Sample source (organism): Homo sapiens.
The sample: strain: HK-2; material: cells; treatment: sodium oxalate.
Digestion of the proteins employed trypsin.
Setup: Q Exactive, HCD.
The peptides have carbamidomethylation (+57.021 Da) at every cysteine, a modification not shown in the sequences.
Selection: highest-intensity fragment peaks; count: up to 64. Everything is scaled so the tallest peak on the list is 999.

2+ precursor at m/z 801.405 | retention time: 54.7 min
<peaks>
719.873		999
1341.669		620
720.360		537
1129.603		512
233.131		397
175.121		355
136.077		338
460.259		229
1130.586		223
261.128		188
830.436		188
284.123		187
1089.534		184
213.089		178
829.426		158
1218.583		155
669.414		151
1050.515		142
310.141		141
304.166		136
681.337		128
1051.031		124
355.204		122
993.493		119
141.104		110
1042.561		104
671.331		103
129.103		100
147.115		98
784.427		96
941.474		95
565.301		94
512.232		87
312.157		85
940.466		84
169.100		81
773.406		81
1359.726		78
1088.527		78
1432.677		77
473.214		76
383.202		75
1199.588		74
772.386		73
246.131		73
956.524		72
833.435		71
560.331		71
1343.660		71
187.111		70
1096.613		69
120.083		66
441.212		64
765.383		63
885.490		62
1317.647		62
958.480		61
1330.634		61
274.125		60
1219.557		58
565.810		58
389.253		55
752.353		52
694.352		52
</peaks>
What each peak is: {"175.121": "y_1", "389.253": "y_3", "720.360": "y_6", "833.435": "y_7", "1129.603": "y_10", "565.301": "y_10^2+", "1341.669": "y_12", "671.331": "y_12^2+", "719.873": "y_13^2+", "261.128": "b_2", "473.214": "b_4", "233.131": "a_2", "141.104": "int(PA-CO)", "169.100": "int(PA)", "213.089": "int(PD)", "310.141": "int(PPD)", "136.077": "immonium Y"}
Interpretation: YPPDPAQLSEDITR
Assignment confidence: secure
Mods: none
Elemental formula: C70H108N18O25
Intensity explained: 51%
Cleavages seen: 7 of 13
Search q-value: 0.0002
Cleavage: one end was not made by the enzyme
Residues whose order the peaks leave open: P3-D4, P5-Q7, S9-D11, I12-T13